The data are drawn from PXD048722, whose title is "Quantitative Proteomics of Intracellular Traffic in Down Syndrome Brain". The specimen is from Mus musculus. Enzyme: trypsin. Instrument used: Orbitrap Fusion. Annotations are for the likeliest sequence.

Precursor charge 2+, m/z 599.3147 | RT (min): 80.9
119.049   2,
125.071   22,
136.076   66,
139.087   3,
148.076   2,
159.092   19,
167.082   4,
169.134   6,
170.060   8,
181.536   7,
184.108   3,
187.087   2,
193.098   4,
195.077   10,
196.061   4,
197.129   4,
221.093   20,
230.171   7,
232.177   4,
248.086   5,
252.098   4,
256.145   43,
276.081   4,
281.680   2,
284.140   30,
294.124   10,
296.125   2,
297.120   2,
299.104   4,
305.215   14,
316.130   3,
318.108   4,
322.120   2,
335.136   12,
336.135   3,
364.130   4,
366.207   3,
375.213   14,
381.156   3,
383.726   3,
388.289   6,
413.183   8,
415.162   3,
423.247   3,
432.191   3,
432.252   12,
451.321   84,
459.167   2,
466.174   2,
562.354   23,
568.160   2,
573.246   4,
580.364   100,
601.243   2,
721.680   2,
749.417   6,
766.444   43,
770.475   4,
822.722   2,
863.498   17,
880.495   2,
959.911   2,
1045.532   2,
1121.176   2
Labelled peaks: {"451.321": "y1", "580.364": "y2", "766.444": "y3", "863.498": "y4", "432.252": "y4 2+", "221.093": "b2", "335.136": "b3", "432.191": "b4", "562.354": "y2-H2O", "749.417": "y3-NH3", "423.247": "y4-H2O 2+", "318.108": "b3-NH3", "415.162": "b4-NH3", "601.243": "b5-NH3", "193.098": "a2", "256.145": "int(PW-CO)", "284.140": "int(PW)", "316.130": "int(WE)", "413.183": "int(PWE)", "136.076": "Imm-Y", "159.092": "Imm-W", "305.215": "tag ion"}
Call: YGNPWEK[+304.2071] (confidence 95%)
PTMs: a TMTpro tag on K7
Molecular formula: C50[13C]7H81N11[15N]2O15
Mass error: -0.2 ppm
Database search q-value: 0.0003
Observed mass: 1196.615 Da